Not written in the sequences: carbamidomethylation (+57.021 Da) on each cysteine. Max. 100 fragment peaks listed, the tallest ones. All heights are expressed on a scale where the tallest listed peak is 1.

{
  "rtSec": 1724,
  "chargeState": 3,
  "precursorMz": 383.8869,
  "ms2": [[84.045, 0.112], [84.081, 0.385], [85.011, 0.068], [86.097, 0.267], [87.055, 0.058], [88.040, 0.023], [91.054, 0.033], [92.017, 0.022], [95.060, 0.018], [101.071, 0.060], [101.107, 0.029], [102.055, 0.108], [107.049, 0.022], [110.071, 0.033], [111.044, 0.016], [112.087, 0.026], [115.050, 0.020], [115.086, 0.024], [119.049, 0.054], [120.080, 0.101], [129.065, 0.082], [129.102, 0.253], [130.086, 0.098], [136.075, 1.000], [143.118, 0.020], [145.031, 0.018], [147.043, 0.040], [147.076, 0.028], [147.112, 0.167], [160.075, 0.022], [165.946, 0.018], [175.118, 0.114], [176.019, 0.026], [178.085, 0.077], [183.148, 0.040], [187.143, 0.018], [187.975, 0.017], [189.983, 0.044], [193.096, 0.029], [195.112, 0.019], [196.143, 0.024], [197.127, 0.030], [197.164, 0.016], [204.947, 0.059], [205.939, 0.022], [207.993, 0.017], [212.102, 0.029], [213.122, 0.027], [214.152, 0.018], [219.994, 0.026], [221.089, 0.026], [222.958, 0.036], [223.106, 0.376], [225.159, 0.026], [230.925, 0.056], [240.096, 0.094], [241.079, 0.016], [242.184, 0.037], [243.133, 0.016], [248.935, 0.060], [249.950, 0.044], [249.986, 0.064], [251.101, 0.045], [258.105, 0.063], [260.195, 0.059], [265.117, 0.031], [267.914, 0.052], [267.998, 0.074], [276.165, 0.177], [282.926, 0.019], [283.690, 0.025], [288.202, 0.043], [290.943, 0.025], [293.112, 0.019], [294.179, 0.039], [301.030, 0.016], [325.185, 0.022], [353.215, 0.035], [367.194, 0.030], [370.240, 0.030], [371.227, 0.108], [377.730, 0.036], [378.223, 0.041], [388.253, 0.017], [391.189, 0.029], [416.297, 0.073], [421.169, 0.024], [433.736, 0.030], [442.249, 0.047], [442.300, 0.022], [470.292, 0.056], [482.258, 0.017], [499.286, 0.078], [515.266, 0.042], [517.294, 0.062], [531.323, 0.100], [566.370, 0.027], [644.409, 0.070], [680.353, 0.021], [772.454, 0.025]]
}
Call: KLEVYEQIK (0.99)
Chemical formula: C53H88N12O16 | Calculated monoisotopic mass: 1148.6441 Da | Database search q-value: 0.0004 | Source protein: Protein translocase subunit SecA (secA, A0A0K2G7Q5) | Location: 539-547 | Precursor neutral mass: 1148.639 Da | Residues the ladder does not order: K1-L2
Annotation:
| m/z | ion |
|---|---|
| 147.112 | y1+ +K |
| 260.195 | y2+ +I |
| 388.253 | y3+ +Q |
| 517.294 | y4+ +E |
| 680.353 | y5+ +Y |
| 242.184 | b2+ +KL |
| 371.227 | b3+ +E |
| 470.292 | b4+ +V |
| 129.102 | y1-H2O+ |
| 130.086 | y1-NH3+ |
| 370.240 | y3-H2O+ |
| 499.286 | y4-H2O+ |
| 225.159 | b2-NH3+ |
| 353.215 | b3-H2O+ |
| 101.107 | a1+ |
| 442.300 | a4+ |
| 421.169 | internal YEQ |
| 84.045 | imm. E-H2O |
| 84.081 | imm. K-NH3 |
| 86.097 | imm. L/I |
| 101.071 | imm. Q |
| 102.055 | imm. E |
| 136.075 | imm. Y |

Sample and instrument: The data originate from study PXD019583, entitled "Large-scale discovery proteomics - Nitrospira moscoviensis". Sample species: Nitrospira moscoviensis. Sample conditions: run type: fraction series; strain: M-1; genome: NZ_CP011801.1; material: cells; medium: NOB mineral salts medium with nitrite; setting: membrane bioreactor, steady state; extract: soluble protein fraction, high pH reversed-phase fractionated; fraction: high pH fraction 3. Protein cleavage by trypsin. Instrument for these spectra: Q Exactive.